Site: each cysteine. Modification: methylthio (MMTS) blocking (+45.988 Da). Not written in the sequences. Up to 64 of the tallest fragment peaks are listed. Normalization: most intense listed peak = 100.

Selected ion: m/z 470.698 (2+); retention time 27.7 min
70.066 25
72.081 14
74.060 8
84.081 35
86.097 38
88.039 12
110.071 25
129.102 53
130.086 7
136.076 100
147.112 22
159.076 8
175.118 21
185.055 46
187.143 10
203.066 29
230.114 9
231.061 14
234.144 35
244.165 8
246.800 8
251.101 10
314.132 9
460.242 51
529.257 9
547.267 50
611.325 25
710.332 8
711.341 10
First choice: DDYSPESK (0.99)
Formula: C39H57N9O18; Theoretical neutral mass: 939.3822 Da; Share of listed intensity explained: 67%; Precursor neutral mass: 939.381 Da; Order not fixed by the main ion series: P5-E6
Peak labels:
70.066 25 imm. P
72.081 14 ?
74.060 8 ?
84.081 35 imm. K-NH3
86.097 38 ?
88.039 12 a1
110.071 25 ?
129.102 53 y1-H2O
130.086 7 y1-NH3
136.076 100 imm. Y
147.112 22 y1
159.076 8 ?
175.118 21 ?
185.055 46 ?
187.143 10 ?
203.066 29 a2
230.114 9 ?
231.061 14 b2
234.144 35 y2
244.165 8 ?
246.800 8 ?
251.101 10 int. YS
314.132 9 int. SPE
460.242 51 y4
529.257 9 y5-H2O
547.267 50 y5
611.325 25 ?
710.332 8 y6
711.341 10 ?

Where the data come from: In terms of species, the sample is from Saccharomyces cerevisiae. Sample details: material: whole cell lysate, affinity pulldown eluate; medium: YPD; time: mid-exponential phase. The proteins underwent trypsin digestion. Note that the instrument was Q Exactive.